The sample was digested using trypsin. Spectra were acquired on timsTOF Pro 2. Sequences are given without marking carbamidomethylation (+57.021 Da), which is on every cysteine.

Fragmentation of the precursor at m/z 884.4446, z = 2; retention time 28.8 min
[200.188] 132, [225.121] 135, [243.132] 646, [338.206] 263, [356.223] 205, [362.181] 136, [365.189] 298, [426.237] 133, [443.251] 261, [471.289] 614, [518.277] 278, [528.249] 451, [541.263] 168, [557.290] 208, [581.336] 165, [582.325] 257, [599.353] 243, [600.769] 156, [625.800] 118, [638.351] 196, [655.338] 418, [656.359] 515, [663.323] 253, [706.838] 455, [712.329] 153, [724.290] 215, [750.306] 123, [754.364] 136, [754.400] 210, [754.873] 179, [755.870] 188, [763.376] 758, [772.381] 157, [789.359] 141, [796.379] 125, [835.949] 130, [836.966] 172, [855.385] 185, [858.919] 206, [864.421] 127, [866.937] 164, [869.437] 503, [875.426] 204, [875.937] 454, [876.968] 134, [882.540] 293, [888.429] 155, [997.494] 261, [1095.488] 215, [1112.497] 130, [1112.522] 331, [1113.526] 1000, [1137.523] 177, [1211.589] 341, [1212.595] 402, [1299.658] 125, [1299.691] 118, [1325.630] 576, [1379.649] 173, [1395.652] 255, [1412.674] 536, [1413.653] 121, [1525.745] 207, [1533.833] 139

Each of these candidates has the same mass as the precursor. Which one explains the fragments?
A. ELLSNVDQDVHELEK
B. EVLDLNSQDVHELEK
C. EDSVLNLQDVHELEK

A, sequence ELLSNVDQDVHELEK. Matches (b and y ions) = 21 for A, 8 for B and 8 for C.

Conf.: 99%
What each peak is: b10 (1113.53), y13(2+) (763.38), b2 (243.13), y11 (1325.63), y12 (1412.67), b6 (656.36), y7 (869.44), y12(2+) (706.84), prec-NH3(2+) (875.94), y5 (655.34), y10 13C (1212.60), y10 (1211.59), y9 (1112.52), y4 (518.28), b3-H2O (338.21), b4 (443.25), y8 (997.49), y12-NH3 (1395.65), y11(2+) (663.32), y9-NH3 (1095.49), y6 (754.40), b5 (557.29), y13 (1525.75), b3 (356.22), prec-H2O(2+) (875.43), b6-H2O (638.35), y13-NH3(2+) (754.87), b12 (1379.65), b7-NH3 (754.36), b2-H2O (225.12), b11(2+) (625.80)